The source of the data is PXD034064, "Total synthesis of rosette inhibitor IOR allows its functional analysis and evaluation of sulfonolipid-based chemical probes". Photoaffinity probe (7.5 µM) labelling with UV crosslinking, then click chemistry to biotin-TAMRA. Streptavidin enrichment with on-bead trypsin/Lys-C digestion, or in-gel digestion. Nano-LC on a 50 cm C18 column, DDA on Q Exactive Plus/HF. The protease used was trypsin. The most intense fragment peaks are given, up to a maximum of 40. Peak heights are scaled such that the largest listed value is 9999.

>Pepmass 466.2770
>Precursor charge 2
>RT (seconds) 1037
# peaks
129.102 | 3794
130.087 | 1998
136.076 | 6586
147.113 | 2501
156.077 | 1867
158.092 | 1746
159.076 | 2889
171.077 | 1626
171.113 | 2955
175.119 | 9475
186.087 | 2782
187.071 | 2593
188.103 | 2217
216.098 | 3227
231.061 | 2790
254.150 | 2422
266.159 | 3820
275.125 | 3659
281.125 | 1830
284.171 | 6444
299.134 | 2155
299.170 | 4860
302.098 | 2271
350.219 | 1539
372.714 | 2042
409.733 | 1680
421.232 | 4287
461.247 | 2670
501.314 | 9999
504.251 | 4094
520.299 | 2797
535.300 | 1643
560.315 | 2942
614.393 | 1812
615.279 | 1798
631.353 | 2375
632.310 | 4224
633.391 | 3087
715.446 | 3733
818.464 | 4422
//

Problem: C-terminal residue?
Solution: Lysine, written K.

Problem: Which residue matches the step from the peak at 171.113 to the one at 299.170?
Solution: Delta = 128.057; match: glutamine (Q) (residue mass 128.059).

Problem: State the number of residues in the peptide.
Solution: 8 residues in total.

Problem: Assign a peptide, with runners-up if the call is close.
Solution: LGQLVHHK [secure, 99%]

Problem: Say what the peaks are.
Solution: 129.102 = y1-H2O; 130.087 = y1-NH3; 147.113 = y1; 171.113 = b2; 266.159 = y2-H2O; 284.171 = y2; 299.170 = b3; 350.219 = internal LVH; 372.714 = y6-NH3 2+; 409.733 = y7 2+; 421.232 = y3; 520.299 = y4; 631.353 = b6-NH3; 818.464 = y7

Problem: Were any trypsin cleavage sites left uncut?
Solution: No, none.